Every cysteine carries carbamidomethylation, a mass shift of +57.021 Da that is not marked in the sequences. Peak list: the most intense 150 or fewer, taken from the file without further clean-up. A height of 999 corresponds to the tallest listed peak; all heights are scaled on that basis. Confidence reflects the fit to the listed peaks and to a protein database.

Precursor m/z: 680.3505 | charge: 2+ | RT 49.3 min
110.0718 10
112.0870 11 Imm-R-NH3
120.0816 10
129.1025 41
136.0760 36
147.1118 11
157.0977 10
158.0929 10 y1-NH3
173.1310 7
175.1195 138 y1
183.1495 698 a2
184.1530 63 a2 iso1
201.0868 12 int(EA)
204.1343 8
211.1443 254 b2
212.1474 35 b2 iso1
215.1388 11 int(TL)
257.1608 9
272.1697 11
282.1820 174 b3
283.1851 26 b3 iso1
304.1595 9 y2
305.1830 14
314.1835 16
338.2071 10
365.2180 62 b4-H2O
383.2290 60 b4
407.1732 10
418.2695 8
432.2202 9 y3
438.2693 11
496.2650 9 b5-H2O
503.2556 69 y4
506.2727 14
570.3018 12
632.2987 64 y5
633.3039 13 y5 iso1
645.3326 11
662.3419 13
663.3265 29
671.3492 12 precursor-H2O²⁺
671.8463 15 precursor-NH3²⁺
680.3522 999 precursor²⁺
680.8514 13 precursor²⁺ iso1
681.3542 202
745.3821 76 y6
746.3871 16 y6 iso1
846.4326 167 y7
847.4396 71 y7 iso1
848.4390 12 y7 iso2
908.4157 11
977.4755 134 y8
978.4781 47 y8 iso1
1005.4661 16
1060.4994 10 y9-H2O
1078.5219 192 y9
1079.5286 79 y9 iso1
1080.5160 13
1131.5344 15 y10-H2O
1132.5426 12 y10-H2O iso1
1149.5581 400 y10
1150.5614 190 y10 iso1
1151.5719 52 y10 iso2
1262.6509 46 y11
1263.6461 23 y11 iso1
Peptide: PIATMTLEAQER
Probability correct: 99%
Theoretical neutral mass: 1358.6864 Da
Mass error: +0.0 ppm
Explained intensity: 89%
Bond coverage: 11 of 11
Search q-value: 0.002
Protein: RNA polymerase-binding transcription factor DksA (dksA, A1AZG5)

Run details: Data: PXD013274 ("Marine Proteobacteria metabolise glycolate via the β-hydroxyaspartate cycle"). The biological material was derived from Paracoccus denitrificans PD1222. Conditions of this sample: strain: PD1222; material: cells; time: mid-exponential phase; extract: SDS lysate, tryptic peptides (SP3). Proteolysis: trypsin. Acquisition instrument: Q Exactive.